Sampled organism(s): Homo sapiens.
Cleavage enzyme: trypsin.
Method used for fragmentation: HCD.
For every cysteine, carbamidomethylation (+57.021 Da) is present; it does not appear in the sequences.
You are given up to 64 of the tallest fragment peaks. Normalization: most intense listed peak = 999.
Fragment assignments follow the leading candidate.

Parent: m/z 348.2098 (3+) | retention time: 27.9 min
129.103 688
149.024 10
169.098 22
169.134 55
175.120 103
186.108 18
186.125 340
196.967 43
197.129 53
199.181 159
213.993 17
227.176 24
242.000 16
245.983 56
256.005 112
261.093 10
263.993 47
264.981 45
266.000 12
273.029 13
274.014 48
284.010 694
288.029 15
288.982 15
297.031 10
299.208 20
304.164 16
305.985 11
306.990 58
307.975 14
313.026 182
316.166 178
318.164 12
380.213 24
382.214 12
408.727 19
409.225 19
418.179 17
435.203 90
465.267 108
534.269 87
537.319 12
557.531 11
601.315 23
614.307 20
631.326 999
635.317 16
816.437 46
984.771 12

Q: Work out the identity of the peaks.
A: {"y_5": 631.326, "int GK": 186.125, "y_5++": 316.166, "a_2": 199.181, "y_8++": 465.267, "y_1": 175.120, "y_3": 435.203, "y_4": 534.269, "int PV-CO": 169.134, "int PV": 197.129, "y_7": 816.437, "b_2": 227.176, "y_6++": 380.213, "int LGK": 299.208, "y_7++ isotope": 409.225, "y_7++": 408.727, "y_3-NH3": 418.179, "y_2": 304.164, "int ME": 261.093}

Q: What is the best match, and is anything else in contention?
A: ILGKPVMER - very strong, 99%